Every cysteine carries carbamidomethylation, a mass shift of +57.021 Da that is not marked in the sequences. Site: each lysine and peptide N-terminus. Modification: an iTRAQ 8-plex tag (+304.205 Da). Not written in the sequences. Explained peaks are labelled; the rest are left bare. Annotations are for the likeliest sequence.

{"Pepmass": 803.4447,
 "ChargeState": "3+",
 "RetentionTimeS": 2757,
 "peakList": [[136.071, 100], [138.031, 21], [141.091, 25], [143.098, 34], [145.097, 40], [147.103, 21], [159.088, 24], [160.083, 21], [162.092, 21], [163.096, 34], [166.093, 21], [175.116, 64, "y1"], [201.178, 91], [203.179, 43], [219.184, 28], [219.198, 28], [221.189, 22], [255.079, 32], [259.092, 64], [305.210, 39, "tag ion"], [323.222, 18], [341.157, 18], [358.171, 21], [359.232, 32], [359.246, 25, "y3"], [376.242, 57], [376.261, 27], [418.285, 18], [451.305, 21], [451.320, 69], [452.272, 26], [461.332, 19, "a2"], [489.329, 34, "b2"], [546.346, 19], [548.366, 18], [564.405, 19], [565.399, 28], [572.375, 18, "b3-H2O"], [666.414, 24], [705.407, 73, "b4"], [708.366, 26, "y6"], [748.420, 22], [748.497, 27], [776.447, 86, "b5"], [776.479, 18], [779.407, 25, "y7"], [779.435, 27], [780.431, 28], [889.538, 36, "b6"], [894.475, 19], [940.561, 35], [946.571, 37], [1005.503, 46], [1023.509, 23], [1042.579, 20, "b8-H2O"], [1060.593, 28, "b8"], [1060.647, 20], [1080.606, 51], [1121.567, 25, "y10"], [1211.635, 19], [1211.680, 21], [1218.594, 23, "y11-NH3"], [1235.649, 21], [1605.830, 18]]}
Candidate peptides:
#1 ALTN(+0.98)AIGNLNVQDAYADALR: 0.99
Chemical formula: C97[13C]7H170N29[15N]O35; Matched intensity: 26%; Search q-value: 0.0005

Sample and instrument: The sample analysed here came from Arachis hypogaea. Experimental condition: run type: fraction series; material: shell; extract: high-pH reversed-phase peptide fraction; itraq channels: mixed treatment conditions. Cleaved with trypsin. The experiment used TripleTOF 5600 as its mass spectrometer.